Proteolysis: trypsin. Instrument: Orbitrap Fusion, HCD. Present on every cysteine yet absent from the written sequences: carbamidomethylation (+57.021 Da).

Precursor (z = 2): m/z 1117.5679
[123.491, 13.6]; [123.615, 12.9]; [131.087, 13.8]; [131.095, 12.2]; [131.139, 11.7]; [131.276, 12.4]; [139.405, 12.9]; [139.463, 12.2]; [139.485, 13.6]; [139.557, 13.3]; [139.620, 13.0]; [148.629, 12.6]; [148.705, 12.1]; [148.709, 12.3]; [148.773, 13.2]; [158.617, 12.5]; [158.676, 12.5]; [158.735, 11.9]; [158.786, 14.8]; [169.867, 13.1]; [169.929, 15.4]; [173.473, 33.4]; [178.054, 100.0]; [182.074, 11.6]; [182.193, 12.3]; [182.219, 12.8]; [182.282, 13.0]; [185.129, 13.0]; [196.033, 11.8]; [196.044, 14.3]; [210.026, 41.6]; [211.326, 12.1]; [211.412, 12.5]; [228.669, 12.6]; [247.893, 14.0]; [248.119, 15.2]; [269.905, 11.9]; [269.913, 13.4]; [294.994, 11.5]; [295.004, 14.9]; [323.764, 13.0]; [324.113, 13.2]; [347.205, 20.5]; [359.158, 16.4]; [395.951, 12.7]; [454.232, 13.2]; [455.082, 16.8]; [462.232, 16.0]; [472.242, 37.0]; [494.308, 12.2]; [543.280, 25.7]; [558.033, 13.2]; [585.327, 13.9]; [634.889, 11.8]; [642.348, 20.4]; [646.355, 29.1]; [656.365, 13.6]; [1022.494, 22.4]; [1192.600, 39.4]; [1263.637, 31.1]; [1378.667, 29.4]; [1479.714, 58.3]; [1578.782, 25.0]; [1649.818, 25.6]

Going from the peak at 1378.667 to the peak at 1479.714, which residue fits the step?
The spacing comes out at 101.047. That corresponds to threonine (T), residue mass 101.048.

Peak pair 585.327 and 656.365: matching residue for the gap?
Gap: 71.038 | Match: alanine (A) | Residue mass: 71.037

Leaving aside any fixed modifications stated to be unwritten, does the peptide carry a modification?
The answer is no.

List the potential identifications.
IAATDIAVTDAGLNFDAIDTAR (almost certain)

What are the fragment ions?
185.129 is b2 | 347.205 is y3 | 359.158 is int(AATD) | 454.232 is b5-H2O | 462.232 is y4 | 472.242 is b5 | 585.327 is b6 | 646.355 is y6 | 656.365 is b7 | 1022.494 is y9 | 1192.600 is y11 | 1263.637 is y12 | 1378.667 is y13 | 1479.714 is y14 | 1578.782 is y15 | 1649.818 is y16

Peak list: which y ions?
y3, y4, y6, y9, y11, y12, y13, y14, y15 and y16.